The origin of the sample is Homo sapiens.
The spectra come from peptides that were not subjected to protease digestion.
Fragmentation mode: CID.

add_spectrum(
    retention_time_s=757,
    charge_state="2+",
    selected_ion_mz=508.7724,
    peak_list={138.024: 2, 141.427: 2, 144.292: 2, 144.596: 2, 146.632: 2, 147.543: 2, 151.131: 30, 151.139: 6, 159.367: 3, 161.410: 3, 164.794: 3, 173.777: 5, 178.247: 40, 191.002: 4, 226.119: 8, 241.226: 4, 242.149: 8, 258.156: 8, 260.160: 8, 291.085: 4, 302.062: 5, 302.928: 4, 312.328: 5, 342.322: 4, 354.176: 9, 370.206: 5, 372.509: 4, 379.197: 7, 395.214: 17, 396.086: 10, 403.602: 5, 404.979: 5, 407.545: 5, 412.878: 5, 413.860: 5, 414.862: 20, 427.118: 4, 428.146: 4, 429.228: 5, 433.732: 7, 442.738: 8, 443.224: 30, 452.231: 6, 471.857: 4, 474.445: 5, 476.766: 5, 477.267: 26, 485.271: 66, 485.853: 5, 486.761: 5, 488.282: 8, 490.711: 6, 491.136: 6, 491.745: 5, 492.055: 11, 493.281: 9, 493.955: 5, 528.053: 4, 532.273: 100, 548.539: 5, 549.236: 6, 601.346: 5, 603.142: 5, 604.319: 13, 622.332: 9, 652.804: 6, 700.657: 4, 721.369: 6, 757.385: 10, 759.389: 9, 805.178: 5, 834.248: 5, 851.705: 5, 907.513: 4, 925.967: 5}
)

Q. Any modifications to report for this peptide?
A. Negative.

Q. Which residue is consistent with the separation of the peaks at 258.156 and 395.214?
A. Difference 137.058, in line with histidine (H) (residue mass 137.059).

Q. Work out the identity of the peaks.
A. 242.149 y2-H2O | 258.156 b2 | 260.160 y2 | 354.176 int(PQQ) | 370.206 y3-H2O | 379.197 b6++ | 395.214 b3 | 443.224 b7++ | 485.271 y4 | 532.273 b4 | 622.332 y5 | 757.385 b6 | 759.389 y6

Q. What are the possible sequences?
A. TRHHPQQL, high

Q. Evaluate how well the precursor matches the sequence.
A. Theoretical m/z 508.7729; mass error -0.9 ppm.

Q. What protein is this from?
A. Nuclear receptor corepressor 2 (NCOR2, Q9Y618), residues 2145 to 2152.

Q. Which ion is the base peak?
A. m/z 532.273: b4, the first 4 residues (TRHH), charge 1+.